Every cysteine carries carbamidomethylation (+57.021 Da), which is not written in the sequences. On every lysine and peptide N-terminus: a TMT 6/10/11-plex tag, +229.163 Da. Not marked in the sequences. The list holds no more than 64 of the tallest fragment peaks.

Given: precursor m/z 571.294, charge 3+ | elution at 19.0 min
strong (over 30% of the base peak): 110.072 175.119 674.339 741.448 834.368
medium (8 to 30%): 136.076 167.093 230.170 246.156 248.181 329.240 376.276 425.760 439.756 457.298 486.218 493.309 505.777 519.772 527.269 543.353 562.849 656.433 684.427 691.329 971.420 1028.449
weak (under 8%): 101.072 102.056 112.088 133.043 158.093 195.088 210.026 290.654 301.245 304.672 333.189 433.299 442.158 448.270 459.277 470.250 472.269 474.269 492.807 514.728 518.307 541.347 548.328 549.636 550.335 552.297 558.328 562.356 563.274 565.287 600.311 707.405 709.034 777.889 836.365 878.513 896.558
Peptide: VQNIGHCFGHSAR
Est. probability: 99%
Competing matches: none
Chemical formula: C70[13C]4H115N24[15N]O20S; Calculated mass: 1710.8575 Da; Bonds covered: 11 of 12; Protein: tRNA (34-2'-O)-methyltransferase regulator WDR6 (Wdr6, Q5XFW6); Protein positions: 248-260; Precursor neutral mass: 1710.860 Da; Order not fixed by the main ion series: N3-I4
Assigned peaks: 110.072 imm(H); 741.448 b5; 834.368 y7; 674.339 y6; 175.119 y1; 230.170 whole tag; 527.269 y5; 457.298 b2; 684.427 b4; 1028.449 y9; 439.756 b6^2; 486.218 y8^2; 167.093 int GH-CO; 246.156 y2; 519.772 b7^2; 971.420 y8; 329.240 b1; 656.433 a4; 333.189 y3; 195.088 int GH; 565.287 precursor-H2O^3; 470.250 y4; 101.072 imm(Q); 878.513 b6; 133.043 imm(C(cam)); 112.088 imm(R-NH3); 158.093 y1-NH3; 514.728 y9^2; 301.245 a1

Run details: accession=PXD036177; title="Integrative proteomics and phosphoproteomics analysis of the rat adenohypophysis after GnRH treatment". The sample was prepared from Rattus norvegicus. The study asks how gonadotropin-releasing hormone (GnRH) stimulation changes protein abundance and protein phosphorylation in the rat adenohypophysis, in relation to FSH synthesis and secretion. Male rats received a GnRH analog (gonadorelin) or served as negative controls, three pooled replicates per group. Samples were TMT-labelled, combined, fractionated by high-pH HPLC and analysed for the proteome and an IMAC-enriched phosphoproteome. Conditions of this sample: material: adenohypophysis; multiplexed conditions: negative control and GnRH (gonadorelin) treated. The protease here was trypsin. The measurements used Q Exactive HF as the mass spectrometer and HCD for fragmentation.